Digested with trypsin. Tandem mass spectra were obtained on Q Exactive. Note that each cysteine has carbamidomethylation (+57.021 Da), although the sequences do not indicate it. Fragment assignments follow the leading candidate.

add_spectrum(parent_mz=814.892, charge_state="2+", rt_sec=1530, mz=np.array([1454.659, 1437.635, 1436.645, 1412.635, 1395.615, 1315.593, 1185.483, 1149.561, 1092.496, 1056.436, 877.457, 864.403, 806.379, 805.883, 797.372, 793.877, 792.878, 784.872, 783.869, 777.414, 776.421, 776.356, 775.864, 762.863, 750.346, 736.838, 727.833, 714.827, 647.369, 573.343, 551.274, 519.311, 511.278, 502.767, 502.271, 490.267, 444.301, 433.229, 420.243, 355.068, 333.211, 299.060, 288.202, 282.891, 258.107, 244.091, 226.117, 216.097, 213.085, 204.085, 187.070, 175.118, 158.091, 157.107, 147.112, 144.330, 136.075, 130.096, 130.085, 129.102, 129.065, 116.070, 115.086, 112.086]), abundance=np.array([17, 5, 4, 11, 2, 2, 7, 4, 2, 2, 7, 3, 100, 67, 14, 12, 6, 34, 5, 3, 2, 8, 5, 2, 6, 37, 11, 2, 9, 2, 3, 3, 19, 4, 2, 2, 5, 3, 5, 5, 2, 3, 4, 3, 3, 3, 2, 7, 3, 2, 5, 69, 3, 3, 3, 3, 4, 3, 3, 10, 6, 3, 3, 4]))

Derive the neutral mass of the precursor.
Mass (neutral) 1627.769 Da, computed as (m/z − 1.00728) × 2.

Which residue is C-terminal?
R = arginine.

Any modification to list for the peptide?
No, none to report.

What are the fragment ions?
- 112.086: imm(R-NH3)
- 136.075: imm(Y)
- 157.107: y1-H2O
- 158.091: y1-NH3
- 175.118: y1
- 216.097: b2
- 433.229: y6^2
- 444.301: y3
- 502.271: y7-H2O^2
- 502.767: y7-NH3^2
- 511.278: y7^2
- 573.343: y4
- 727.833: b11^2
- 805.883: parent-H2O^2
- 806.379: parent-NH3^2
- 1056.436: b8
- 1185.483: b9
- 1436.645: b11-H2O
- 1437.635: b11-NH3
- 1454.659: b11

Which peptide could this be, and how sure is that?
TNYNDRYEEIRR (firm)

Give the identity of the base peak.
It is parent-NH3^2 at m/z 806.379: the whole peptide after loss of ammonia.